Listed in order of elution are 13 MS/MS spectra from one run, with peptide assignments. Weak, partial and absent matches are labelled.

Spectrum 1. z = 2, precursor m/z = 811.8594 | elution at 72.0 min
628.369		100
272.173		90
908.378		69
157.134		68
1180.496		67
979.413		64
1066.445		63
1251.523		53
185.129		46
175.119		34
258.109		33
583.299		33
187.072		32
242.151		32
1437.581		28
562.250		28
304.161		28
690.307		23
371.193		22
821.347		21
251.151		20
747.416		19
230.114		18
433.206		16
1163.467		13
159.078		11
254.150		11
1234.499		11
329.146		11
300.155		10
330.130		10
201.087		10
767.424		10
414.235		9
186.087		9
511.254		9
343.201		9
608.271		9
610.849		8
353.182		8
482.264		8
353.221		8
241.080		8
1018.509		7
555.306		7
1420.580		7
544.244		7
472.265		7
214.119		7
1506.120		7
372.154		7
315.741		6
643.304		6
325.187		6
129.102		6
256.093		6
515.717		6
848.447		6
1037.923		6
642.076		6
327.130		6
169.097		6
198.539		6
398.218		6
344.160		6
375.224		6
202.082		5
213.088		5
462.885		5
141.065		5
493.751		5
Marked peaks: 175.119 -> y(1), 304.161 -> y(2), 433.206 -> y(3), 562.250 -> y(4), 690.307 -> y(5), 821.347 -> y(6), 908.378 -> y(7), 979.413 -> y(8), 1066.445 -> y(9), 1180.496 -> y(10), 1251.523 -> y(11), 1437.581 -> y(13), 185.129 -> b(2), 242.151 -> b(3), 371.193 -> b(4), 643.304 -> b(7), 544.244 -> y(4)-H2O, 1163.467 -> y(10)-NH3, 1234.499 -> y(11)-NH3, 1420.580 -> y(13)-NH3, 353.182 -> b(4)-H2O, 157.134 -> a(2), 343.201 -> a(4), 141.065 -> int SA-H2O, 159.078 -> int SA, 186.087 -> int AN, 187.072 -> int GE, 201.087 -> int EA, 202.082 -> int NS, 230.114 -> int QE-CO, 258.109 -> int QE, 300.155 -> int LGE, 372.154 -> int GEAN
Best match: ALGEANSASMQEEER with an M+1 precursor (high, 99%)
Formula: C63H104N20O28S; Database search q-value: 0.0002; Precursor neutral mass: 1621.704 Da (M+1 peak)

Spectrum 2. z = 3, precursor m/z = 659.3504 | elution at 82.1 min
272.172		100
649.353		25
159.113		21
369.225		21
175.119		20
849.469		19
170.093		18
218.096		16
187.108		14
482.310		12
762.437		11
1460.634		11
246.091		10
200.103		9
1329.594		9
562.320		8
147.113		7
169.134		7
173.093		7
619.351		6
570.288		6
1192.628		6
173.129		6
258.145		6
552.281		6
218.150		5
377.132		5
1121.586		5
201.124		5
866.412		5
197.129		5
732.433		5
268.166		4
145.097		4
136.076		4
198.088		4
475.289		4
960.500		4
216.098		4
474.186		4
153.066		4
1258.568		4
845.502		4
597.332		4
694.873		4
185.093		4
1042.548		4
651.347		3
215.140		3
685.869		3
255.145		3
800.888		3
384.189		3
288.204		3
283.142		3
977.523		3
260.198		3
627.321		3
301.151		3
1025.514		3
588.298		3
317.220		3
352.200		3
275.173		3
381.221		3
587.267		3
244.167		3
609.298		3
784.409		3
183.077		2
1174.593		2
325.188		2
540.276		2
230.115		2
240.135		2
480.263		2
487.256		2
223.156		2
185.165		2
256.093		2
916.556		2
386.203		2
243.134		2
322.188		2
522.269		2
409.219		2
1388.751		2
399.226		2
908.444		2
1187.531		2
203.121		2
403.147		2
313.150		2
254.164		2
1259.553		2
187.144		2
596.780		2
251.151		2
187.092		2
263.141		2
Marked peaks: 147.113 -> y(1), 218.150 -> y(2), 317.220 -> y(3), 159.113 -> y(3) 2+, 475.289 -> y(5), 562.320 -> y(6), 649.353 -> y(7), 762.437 -> y(8), 849.469 -> y(9), 977.523 -> y(10), 1121.586 -> y(12), 1192.628 -> y(13), 1388.751 -> y(15), 694.873 -> y(15) 2+, 187.108 -> b(2), 258.145 -> b(3), 386.203 -> b(4), 487.256 -> b(5), 588.298 -> b(6), 201.124 -> y(2)-NH3, 960.500 -> y(10)-NH3, 480.263 -> y(10)-H2O 2+, 685.869 -> y(15)-H2O 2+, 240.135 -> b(3)-H2O, 570.288 -> b(6)-H2O, 198.088 -> int AGS-H2O, 216.098 -> int AGS, 268.166 -> int PVA, 283.142 -> int AQT-H2O, 301.151 -> int AQT, 325.188 -> int PVAG, 399.226 -> int TTPV, 540.276 -> int PVAGSQ
Best match: SVAQTTPVAGSQSLSSGTVAK (medium, 75%)
Precursor neutral mass: 1975.029 Da

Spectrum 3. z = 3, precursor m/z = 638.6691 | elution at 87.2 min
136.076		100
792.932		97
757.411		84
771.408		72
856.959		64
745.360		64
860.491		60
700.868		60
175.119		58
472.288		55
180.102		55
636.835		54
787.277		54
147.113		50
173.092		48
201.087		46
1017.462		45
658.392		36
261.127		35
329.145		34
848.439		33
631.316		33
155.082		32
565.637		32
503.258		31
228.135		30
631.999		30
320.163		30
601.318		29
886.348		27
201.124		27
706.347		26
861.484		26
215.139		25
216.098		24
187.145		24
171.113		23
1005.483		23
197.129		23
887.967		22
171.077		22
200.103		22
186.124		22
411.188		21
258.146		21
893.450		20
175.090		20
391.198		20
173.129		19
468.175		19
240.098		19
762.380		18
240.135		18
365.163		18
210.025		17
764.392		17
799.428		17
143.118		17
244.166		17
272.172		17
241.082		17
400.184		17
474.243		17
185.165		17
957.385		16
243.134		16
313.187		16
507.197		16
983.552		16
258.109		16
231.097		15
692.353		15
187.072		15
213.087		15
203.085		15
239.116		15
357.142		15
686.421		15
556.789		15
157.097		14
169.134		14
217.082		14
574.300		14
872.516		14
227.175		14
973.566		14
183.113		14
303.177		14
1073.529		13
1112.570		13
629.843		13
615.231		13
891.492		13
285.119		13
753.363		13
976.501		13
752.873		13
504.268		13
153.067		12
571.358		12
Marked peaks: 175.119 -> y(1), 601.318 -> y(10) 2+, 636.835 -> y(11) 2+, 700.868 -> y(12) 2+, 757.411 -> y(13) 2+, 792.932 -> y(14) 2+, 856.959 -> y(15) 2+, 201.087 -> b(2), 329.145 -> b(3), 400.184 -> b(4), 692.353 -> y(12)-NH3 2+, 848.439 -> y(15)-NH3 2+, 173.092 -> a(2), 313.187 -> int QAL
Best match: AEQALQASQVAENELRR with an M+1 precursor (fairly high, 90%)
Formula: C78H133N27O29; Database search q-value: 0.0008; Precursor neutral mass: 1912.985 Da (M+1 peak)

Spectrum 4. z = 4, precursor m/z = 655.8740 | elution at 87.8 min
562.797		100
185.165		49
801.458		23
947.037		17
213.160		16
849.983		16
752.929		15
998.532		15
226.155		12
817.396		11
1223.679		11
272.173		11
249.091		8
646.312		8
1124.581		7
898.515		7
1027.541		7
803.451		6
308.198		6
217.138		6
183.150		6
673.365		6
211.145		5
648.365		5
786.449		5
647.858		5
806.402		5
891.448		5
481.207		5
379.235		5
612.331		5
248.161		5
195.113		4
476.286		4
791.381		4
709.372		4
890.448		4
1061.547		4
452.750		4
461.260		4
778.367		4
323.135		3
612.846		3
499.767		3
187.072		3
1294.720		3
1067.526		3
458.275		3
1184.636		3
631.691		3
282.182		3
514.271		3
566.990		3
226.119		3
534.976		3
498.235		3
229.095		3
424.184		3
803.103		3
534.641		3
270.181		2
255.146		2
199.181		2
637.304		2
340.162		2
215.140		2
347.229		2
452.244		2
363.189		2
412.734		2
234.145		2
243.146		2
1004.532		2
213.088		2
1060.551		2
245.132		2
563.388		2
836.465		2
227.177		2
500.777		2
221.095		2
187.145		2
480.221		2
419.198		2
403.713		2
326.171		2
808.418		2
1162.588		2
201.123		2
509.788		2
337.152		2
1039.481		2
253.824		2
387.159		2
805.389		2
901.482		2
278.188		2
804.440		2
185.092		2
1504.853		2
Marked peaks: 272.173 -> y(2), 458.275 -> y(4), 673.365 -> y(7), 786.449 -> y(8), 901.482 -> y(9), 998.532 -> y(10), 499.767 -> y(10) 2+, 1223.679 -> y(12), 1294.720 -> y(13), 647.858 -> y(13) 2+, 1504.853 -> y(15), 752.929 -> y(15) 2+, 801.458 -> y(16) 2+, 534.641 -> y(16) 3+, 849.983 -> y(17) 2+, 566.990 -> y(17) 3+, 898.515 -> y(18) 2+, 947.037 -> y(19) 2+, 631.691 -> y(19) 3+, 803.103 -> y(24) 3+, 213.160 -> b(2), 270.181 -> b(3), 412.734 -> b(8) 2+, 461.260 -> b(9) 2+, 509.788 -> b(10) 2+, 255.146 -> y(2)-NH3, 452.750 -> b(9)-NH3 2+, 500.777 -> b(10)-H2O 2+, 185.165 -> a(2), 183.150 -> int PI-CO, 185.092 -> int PD-CO, 195.113 -> int PP, 211.145 -> int PI, 213.088 -> int PD, 226.155 -> int KP, 229.095 -> int NN, 243.146 -> int NK, 282.182 -> int PIA, 308.198 -> int PPI, 326.171 -> int PDI, 379.235 -> int PPIA, 476.286 -> int PPPIA, 534.976 -> y(16) 3+ isotope, 648.365 -> y(13) 2+ isotope
Best match: LVGTNNKPPPPPIAPKPDIGSASVPR with an M+1 precursor (high, 99%)
Formula: C118H195N33O34; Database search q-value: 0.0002; Precursor neutral mass: 2619.467 Da (M+1 peak)

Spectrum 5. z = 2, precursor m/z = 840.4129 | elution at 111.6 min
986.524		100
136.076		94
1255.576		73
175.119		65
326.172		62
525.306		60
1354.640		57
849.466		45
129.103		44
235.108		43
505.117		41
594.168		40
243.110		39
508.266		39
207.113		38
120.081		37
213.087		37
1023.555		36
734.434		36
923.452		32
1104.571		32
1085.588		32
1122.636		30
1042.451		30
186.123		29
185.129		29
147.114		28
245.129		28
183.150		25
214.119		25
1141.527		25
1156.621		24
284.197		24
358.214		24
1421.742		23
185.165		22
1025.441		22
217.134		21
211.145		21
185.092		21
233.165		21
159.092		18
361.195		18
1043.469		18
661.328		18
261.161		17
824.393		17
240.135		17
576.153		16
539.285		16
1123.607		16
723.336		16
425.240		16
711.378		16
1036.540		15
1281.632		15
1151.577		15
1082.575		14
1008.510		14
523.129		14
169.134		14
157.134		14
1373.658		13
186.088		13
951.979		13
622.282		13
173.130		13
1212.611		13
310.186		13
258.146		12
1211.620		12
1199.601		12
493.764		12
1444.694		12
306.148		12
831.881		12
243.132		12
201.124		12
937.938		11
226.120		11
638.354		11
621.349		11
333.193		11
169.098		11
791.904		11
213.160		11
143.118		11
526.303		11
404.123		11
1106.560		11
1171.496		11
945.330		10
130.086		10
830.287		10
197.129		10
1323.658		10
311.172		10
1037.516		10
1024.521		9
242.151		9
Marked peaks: 175.119 -> y(1), 661.328 -> y(6), 824.393 -> y(7), 1042.451 -> y(8), 1141.527 -> y(9), 1255.576 -> y(10), 1354.640 -> y(11), 213.087 -> b(2), 326.172 -> b(3), 425.240 -> b(4), 539.285 -> b(5), 638.354 -> b(6), 1025.441 -> y(8)-NH3, 185.092 -> a(2), 136.076 -> Y immonium, 159.092 -> W immonium
Best match: DPIVNVW[Dioxidation]YSVNGER (fairly high, 90%)
Formula: C74H110N20O25; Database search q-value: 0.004; Precursor neutral mass: 1678.811 Da

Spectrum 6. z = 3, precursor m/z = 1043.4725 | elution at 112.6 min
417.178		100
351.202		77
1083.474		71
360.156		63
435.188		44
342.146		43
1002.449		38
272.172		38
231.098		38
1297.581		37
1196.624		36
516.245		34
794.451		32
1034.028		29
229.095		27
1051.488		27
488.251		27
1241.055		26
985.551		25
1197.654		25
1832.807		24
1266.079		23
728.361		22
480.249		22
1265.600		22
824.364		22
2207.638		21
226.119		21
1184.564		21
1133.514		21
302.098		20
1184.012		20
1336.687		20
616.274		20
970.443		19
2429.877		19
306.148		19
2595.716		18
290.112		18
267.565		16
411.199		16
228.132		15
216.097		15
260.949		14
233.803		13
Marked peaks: 351.202 -> y(3), 480.249 -> y(4), 728.361 -> y(6), 1832.807 -> y(16), 1083.474 -> y(19) 2+, 1297.581 -> y(23) 2+, 231.098 -> b(2), 435.188 -> b(4), 360.156 -> b(3)-H2O, 417.178 -> b(4)-H2O, 516.245 -> b(5)-H2O, 216.097 -> int NT, 229.095 -> int NN, 306.148 -> int TFG
Best match: ETFGVNNTVYGIDAM[Oxidation]NPSSRDDFTEFGK with an M+1 precursor (low, 60%) or ETFGVNNTVYGIDAM[Oxidation]N[Deamidated]PSSRDDFTEFGK (very low, 20%)
Precursor neutral mass: 3127.396 Da (M+1 peak)

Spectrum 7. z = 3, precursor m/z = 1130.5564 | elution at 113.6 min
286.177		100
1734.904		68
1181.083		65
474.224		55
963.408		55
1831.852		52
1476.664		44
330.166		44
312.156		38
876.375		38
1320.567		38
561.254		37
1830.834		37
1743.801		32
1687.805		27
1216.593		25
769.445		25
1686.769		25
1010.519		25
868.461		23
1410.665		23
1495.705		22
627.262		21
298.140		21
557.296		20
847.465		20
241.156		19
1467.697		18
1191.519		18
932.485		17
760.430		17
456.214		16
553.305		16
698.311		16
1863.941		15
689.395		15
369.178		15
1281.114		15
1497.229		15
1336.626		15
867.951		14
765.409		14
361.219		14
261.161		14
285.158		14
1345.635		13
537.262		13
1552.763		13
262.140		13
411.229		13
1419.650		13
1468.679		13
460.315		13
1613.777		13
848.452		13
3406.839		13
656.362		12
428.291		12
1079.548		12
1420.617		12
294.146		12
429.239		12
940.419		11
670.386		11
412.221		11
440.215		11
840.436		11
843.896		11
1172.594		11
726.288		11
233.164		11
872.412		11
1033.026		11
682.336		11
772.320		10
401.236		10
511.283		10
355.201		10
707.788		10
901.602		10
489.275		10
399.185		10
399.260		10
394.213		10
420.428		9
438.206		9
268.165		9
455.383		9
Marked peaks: 760.430 -> y(6), 932.485 -> y(8), 1079.548 -> y(9), 1734.904 -> y(16), 867.951 -> y(16) 2+, 1863.941 -> y(17), 1181.083 -> y(22) 2+, 1216.593 -> y(23) 2+, 1281.114 -> y(24) 2+, 1345.635 -> y(25) 2+, 1495.705 -> y(28) 2+, 286.177 -> b(3), 399.260 -> b(4), 1336.626 -> y(25)-H2O 2+, 268.165 -> b(3)-H2O, 682.336 -> b(7)-NH3, 940.419 -> b(9)-NH3, 285.158 -> int LGN, 298.140 -> int EAP, 369.178 -> int APEA, 627.262 -> int PEAAEE
Best match: TALLGNEEEAPEAAEEPGTSVLTFGDENRTLK with an M+1 precursor (medium, 80%) or TALLGN[Deamidated]EEEAPEAAEEPGTSVLTFGDENRTLK (very low, 5%)
Precursor neutral mass: 3388.647 Da (M+1 peak)

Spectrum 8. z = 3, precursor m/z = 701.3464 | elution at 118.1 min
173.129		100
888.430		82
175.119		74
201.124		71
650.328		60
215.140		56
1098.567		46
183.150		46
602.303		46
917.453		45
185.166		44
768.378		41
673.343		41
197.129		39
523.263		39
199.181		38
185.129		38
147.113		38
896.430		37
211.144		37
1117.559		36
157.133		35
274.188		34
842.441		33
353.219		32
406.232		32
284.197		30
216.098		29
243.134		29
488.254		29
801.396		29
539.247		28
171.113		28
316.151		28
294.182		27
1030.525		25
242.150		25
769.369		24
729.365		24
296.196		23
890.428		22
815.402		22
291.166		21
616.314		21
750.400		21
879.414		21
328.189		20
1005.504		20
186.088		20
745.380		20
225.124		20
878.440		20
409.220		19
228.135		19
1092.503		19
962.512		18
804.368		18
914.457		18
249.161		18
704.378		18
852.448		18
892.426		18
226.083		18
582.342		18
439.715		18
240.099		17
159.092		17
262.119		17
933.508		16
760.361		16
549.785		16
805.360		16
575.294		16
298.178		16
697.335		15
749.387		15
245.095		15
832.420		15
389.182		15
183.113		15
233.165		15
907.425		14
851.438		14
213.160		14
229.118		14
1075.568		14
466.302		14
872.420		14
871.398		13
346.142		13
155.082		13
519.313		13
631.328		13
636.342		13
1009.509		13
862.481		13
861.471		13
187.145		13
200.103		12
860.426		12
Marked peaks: 147.113 -> y(1), 294.182 -> y(2), 697.335 -> y(5), 768.378 -> y(6), 896.430 -> y(7), 1009.509 -> y(8), 890.428 -> b(8), 1092.503 -> b(10), 704.378 -> y(6)-CH4SO, 872.420 -> b(8)-H2O, 199.181 -> a(2)
Best match: LLQGFSEDMAIQAQQM[Oxidation]FK with an M+1 precursor (fairly high, 85%)
Formula: C92H145N23O29S2; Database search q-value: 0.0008; Precursor neutral mass: 2101.017 Da (M+1 peak)

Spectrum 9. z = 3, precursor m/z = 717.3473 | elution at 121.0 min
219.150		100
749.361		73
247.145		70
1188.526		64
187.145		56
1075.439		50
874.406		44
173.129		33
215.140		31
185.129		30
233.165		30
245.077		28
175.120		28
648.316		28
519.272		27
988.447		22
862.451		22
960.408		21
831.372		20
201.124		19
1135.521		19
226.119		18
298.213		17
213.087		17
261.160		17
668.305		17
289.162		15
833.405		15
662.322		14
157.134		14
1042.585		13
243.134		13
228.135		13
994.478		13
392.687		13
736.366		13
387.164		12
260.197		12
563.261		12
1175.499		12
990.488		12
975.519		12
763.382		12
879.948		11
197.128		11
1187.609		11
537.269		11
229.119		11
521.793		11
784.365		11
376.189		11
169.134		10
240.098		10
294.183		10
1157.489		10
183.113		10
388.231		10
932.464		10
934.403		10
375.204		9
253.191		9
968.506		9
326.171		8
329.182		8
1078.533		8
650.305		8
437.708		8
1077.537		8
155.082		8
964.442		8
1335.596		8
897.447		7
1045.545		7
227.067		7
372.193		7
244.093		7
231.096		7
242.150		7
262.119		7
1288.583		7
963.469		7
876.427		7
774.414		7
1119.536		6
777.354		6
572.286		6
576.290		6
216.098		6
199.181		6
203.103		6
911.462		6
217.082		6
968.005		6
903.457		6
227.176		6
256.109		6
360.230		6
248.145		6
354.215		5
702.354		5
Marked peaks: 175.120 -> y(1), 289.162 -> y(2), 388.231 -> y(3), 519.272 -> y(4), 648.316 -> y(5), 749.361 -> y(6), 862.451 -> y(7), 975.519 -> y(8), 1187.609 -> y(10), 879.948 -> y(14) 2+, 245.077 -> b(2), 1175.499 -> b(9), 1288.583 -> b(10), 537.269 -> y(9)-NH3 2+, 227.067 -> b(2)-H2O, 1157.489 -> b(9)-H2O, 217.082 -> a(2), 326.171 -> int PDL, 354.215 -> int PQK, 572.286 -> int PQKW[Dioxidation], 784.365 -> int PQKW[Dioxidation]PD
Best match: EDFPQKW[Dioxidation]PDLLTEMVNR (fairly high, 85%)
Formula: C95H144N24O31S; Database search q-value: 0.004; Precursor neutral mass: 2149.020 Da

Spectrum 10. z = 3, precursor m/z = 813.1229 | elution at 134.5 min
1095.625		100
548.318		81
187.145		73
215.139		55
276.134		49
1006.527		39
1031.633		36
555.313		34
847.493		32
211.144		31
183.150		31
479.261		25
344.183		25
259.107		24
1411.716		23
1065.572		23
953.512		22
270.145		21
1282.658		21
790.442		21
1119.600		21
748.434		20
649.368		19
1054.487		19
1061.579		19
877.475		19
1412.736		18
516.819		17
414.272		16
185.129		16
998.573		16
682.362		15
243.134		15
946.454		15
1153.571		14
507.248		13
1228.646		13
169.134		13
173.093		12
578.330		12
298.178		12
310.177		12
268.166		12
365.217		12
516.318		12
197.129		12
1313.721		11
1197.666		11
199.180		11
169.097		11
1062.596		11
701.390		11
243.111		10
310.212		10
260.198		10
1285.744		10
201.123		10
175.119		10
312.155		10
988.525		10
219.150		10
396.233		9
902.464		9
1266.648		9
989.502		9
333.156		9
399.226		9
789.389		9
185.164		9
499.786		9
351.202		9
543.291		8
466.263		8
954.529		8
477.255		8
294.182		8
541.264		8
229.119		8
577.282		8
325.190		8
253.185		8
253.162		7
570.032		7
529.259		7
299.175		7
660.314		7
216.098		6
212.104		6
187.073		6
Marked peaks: 260.198 -> y(2), 414.272 -> y(4), 998.573 -> y(9), 499.786 -> y(9) 2+, 1095.625 -> y(10), 548.318 -> y(10) 2+, 276.134 -> b(2), 543.291 -> b(5), 1065.572 -> b(11), 1228.646 -> b(12), 1031.633 -> y(10)-CH4SO, 516.318 -> y(10)-CH4SO 2+, 259.107 -> b(2)-NH3, 268.166 -> int PAV, 294.182 -> int PPV, 298.178 -> int PSL, 325.190 -> int PAVG, 351.202 -> int VGPP, 466.263 -> int PPSLA, 682.362 -> int PPVM[Oxidation]QL, 516.819 -> y(10)-CH4SO 2+ isotope
Best match: FQPAVGPPSLAYLPPVM[Oxidation]QLPGLK with an M+1 precursor (fairly high, 90%)
Formula: C116H182N26O29S; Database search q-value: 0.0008; Precursor neutral mass: 2436.347 Da (M+1 peak)

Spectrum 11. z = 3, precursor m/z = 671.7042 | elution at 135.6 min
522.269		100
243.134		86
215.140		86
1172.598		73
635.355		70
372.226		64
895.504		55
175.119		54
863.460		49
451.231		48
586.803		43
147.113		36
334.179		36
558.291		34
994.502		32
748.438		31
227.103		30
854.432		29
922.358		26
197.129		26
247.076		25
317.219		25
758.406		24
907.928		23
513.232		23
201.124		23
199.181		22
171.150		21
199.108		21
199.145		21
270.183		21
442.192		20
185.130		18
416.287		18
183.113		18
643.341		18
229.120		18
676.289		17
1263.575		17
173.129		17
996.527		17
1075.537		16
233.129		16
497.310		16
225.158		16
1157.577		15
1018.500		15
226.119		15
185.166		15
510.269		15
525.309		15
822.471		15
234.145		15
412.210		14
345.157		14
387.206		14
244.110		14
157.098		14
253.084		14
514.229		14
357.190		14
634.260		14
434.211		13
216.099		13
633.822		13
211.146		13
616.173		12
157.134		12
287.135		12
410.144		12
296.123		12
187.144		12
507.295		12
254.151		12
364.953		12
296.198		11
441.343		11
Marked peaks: 147.113 -> y(1), 372.226 -> y(3), 558.291 -> y(5), 758.406 -> y(7), 1075.537 -> y(10), 1172.598 -> y(11), 586.803 -> y(11) 2+, 643.341 -> y(12) 2+, 157.098 -> b(2), 270.183 -> b(3), 863.460 -> y(16)-NH3 2+, 345.157 -> int TWG, 357.190 -> int WGL
Best match: GVLTWGLLPGPYSLGEPQK with an M+1 precursor (high, 99%)
Formula: C95H146N22O26; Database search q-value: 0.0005; Precursor neutral mass: 2012.091 Da (M+1 peak)

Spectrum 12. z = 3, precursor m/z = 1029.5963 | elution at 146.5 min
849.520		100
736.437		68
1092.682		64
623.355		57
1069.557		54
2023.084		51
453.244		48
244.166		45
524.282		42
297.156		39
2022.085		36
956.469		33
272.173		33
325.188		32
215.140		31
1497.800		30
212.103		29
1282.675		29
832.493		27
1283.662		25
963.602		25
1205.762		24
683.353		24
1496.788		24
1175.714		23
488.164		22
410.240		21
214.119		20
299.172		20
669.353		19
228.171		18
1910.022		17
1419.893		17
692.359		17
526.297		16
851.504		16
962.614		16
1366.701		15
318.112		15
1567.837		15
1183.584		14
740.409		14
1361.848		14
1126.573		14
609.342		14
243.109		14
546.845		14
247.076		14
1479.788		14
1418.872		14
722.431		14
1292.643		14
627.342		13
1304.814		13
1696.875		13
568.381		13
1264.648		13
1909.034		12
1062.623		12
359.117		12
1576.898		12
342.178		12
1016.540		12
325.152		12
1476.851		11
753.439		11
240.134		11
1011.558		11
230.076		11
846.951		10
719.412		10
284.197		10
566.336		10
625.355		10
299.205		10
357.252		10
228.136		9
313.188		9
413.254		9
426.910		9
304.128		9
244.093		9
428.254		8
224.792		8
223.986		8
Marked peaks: 244.166 -> y(2), 357.252 -> y(3), 215.140 -> b(2), 625.355 -> b(6), 753.439 -> b(7), 736.437 -> b(7)-NH3, 284.197 -> a(3)
Best match: TIPEAIKNLQMLTYLNISRNLLSTLPK with an M+2 precursor (very low, 35%)
Precursor neutral mass: 3085.767 Da (M+2 peak)

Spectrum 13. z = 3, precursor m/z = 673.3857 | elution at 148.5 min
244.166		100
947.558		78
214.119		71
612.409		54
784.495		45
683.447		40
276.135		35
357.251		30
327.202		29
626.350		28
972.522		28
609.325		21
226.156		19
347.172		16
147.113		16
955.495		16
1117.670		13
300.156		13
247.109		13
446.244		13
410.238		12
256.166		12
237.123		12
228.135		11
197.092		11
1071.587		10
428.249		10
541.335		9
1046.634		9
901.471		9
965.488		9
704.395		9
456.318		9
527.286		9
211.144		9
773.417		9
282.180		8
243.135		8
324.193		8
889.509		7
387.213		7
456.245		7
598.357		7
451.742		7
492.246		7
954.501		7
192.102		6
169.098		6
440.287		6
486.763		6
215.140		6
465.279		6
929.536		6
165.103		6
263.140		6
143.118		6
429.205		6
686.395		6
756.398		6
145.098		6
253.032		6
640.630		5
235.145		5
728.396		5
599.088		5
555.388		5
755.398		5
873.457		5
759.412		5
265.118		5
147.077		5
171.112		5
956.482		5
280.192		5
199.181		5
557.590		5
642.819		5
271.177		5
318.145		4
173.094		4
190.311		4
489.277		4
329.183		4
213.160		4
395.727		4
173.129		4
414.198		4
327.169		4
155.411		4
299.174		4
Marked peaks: 147.113 -> y(1), 244.166 -> y(2), 357.251 -> y(3), 456.318 -> y(4), 555.388 -> y(5), 612.409 -> y(6), 683.447 -> y(7), 784.495 -> y(8), 947.558 -> y(9), 1046.634 -> y(10), 1117.670 -> y(11), 214.119 -> b(2), 327.202 -> b(3), 456.245 -> b(4), 626.350 -> b(6), 773.417 -> b(7), 901.471 -> b(8), 972.522 -> b(9), 1071.587 -> b(10), 226.156 -> y(2)-H2O, 465.279 -> y(9)-H2O 2+, 197.092 -> b(2)-NH3, 609.325 -> b(6)-NH3, 756.398 -> b(7)-NH3, 954.501 -> b(9)-H2O, 955.495 -> b(9)-NH3, 428.249 -> a(4), 598.357 -> a(6), 143.118 -> int GI-CO, 145.098 -> int TA-CO, 171.112 -> int GI, 173.094 -> int TA, 211.144 -> int LP, 213.160 -> int VL, 215.140 -> int LE-CO, 228.135 -> int NL, 235.145 -> int VY-CO, 237.123 -> int YT-CO, 243.135 -> int LE, 247.109 -> int YT-H2O, 256.166 -> int GVV, 263.140 -> int VY, 265.118 -> int YT, 276.135 -> int FQ, 299.174 -> int QAV, 300.156 -> int LEG, 329.183 -> int TAGV, 347.172 -> int FQA, 414.198 -> int NLEG, 446.244 -> int GIFQ
Best match: VNLEGIFQAVYTAGVVLPK (high, 99%)
Formula: C95H152N22O26; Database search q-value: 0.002; Precursor neutral mass: 2017.135 Da

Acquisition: The specimen is from Mus musculus. For digestion, trypsin was used. Run on Q Exactive Plus, fragmented with HCD.